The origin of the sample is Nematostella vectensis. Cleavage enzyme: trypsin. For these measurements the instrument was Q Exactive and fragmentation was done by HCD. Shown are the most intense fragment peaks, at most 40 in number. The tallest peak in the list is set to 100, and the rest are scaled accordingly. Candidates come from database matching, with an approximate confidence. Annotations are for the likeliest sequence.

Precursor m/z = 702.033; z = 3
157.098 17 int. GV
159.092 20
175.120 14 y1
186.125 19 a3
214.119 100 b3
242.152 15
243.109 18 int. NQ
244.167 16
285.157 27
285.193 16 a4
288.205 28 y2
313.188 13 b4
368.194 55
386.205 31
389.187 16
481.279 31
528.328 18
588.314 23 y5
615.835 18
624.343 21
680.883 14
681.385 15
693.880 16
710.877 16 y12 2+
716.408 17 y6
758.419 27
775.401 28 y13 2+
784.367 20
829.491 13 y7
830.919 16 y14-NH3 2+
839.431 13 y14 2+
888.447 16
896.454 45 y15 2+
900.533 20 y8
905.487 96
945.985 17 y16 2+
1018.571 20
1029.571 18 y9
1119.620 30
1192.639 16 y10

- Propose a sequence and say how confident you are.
  GGVVNQEDLYEALKNGEIR
Conf.: 99%

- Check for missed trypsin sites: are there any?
  1 in total, after K14.